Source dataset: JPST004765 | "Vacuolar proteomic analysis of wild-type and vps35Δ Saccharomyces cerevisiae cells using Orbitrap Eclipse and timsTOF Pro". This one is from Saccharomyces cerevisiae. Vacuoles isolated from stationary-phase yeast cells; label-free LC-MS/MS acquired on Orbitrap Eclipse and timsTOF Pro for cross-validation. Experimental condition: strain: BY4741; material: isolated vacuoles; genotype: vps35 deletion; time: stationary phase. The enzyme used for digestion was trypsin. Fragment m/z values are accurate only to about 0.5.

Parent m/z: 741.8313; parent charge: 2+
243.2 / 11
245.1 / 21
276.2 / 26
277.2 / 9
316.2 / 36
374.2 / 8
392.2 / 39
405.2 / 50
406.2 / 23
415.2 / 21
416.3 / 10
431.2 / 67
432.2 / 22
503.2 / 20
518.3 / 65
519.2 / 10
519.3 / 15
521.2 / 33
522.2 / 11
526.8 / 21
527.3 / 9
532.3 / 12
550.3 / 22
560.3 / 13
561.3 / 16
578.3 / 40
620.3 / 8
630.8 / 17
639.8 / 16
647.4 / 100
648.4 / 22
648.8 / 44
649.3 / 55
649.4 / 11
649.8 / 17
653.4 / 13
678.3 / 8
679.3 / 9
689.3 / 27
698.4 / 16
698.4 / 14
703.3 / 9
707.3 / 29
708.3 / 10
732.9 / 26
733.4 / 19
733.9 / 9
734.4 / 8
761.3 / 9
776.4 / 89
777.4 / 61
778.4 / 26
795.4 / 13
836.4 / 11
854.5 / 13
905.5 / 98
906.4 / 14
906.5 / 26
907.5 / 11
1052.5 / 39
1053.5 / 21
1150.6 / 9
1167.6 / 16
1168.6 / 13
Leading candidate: SVEDFEEELETR
Confidence: almost certain, 99%
Alternative assignments: none found
Modified residues: none; Elemental formula: C62H95N15O27; Monoisotopic mass: 1481.6522 Da; Error: -2.8 ppm; Share of listed intensity explained: 61%; Bond coverage: 10 of 11; Protein: Vacuolar protein sorting-associated protein 41 (VPS41, P38959); Residues: 642-653; Order not shown by the fragments: T11-R12
What each peak is: y(2) at 276.2; b(3) at 316.2; y(3) at 405.2; b(4) at 431.2; b(4) M+1 at 432.2; y(4) at 518.3; y(4) M+1 at 519.2; y(8)++ at 526.8; a(5) at 550.3; b(5)-H2O at 560.3; b(5) at 578.3; y(5) at 647.4; y(5) M+1 at 648.4; y(10)++ at 648.8; a(6) at 679.3; b(6)-H2O at 689.3; y(11)++ at 698.4; b(6) at 707.3; b(6) M+1 at 708.3; parent-H2O++ at 732.9; y(6) at 776.4; b(7) at 836.4; y(7) at 905.5; y(7) M+1 at 906.4; y(8) at 1052.5; y(8) M+1 at 1053.5; y(9)-NH3 at 1150.6; y(9) at 1167.6; y(9) M+1 at 1168.6